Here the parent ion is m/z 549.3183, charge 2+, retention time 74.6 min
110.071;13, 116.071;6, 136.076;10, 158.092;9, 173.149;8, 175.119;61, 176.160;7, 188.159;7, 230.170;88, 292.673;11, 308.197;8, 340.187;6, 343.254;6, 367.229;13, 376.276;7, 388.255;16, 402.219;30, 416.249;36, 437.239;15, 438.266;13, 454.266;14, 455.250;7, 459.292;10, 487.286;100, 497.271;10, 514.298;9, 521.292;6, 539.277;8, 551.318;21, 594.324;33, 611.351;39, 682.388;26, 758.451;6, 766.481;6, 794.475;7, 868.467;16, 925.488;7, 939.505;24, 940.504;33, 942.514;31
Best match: (tmt)-WAPPLER [0.99]
PTMs: a TMT 6/10/11-plex tag on the N-terminus | Calculated mass: 1096.6232 Da | Share of listed intensity explained: 61% | Bond coverage: 5 of 6 | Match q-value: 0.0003 | Observed mass: 1096.622 Da | Order not shown by the fragments: P4-L5
Identified fragments:
  158.09 y1-17
  175.12 y1
  230.17 tag ion
  308.20 int PPL
  340.19 int PLE
  388.26 a1
  416.25 b1
  437.24 int PPLE
  459.29 a2
  487.29 b2
  497.27 y4-17
  514.30 y4
  594.32 y5-17
  611.35 y5
  682.39 y6
  766.48 a5
  794.48 b5

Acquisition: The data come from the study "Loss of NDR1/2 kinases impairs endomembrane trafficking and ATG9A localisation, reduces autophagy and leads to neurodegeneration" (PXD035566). Sample: Mus musculus. The study asks how loss of the kinases NDR1 and NDR2 in neurons affects brain proteostasis, endocytosis and autophagy. Hippocampi from five neuron-specific Ndr1/2 double knockout mice and five control littermates at postnatal day 20 were TMT 10-plex labelled and analysed for total proteome and phosphoproteome. Only two runs are deposited: one high-pH fraction of the total proteome acquired with two fragmentation methods. Experimental condition: strain: C57BL/6J background; material: hippocampus; time: postnatal day 20; extract: total proteome (phospho-enrichment flow-through), high-pH reversed-phase fraction; tmt mix: 5 control and 5 Ndr1/2 double knockout hippocampi; fraction: high-pH fraction 4. Enzymatic digestion was performed using trypsin. Recorded with HCD fragmentation (instrument: Orbitrap Eclipse).